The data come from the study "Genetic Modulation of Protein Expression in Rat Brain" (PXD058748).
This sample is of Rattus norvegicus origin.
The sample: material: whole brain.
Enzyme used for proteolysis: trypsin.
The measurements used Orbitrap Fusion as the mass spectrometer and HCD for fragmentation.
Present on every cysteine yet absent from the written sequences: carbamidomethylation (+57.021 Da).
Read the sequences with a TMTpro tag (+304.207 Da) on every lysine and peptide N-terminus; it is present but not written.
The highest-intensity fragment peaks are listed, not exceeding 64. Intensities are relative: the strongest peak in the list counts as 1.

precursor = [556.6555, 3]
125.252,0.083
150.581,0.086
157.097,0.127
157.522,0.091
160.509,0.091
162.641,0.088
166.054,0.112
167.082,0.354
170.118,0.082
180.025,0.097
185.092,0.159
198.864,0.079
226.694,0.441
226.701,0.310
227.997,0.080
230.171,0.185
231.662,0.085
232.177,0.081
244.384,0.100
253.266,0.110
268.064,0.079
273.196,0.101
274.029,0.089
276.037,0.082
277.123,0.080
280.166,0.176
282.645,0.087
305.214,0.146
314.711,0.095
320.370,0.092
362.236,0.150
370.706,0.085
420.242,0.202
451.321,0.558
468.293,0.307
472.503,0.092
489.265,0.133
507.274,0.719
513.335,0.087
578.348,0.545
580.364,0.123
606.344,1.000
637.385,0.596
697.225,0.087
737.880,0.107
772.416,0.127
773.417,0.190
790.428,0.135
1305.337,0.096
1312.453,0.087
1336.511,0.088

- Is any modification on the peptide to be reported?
  Modifications to report: none.

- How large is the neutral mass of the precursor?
  Multiplying (m/z − 1.00728) by 3 gives a neutral mass of 1666.945 Da.

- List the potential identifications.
  DSVPSLQGEK, 0.99

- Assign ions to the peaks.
  451.321,y1
580.364,y2
637.385,y3
420.242,b1
507.274,b2
606.344,b3
790.428,b5
489.265,b2-H2O
772.416,b5-H2O
578.348,a3
157.097,PS-CO internal
167.082,PS-H2O internal
185.092,PS internal
305.214,whole tag

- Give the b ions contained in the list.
  b1, b2, b3 and b5.

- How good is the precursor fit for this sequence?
  The m/z calculates to 556.6535, so the error is +3.6 ppm.

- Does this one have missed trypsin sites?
  None were missed.

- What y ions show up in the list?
  y1, y2 and y3.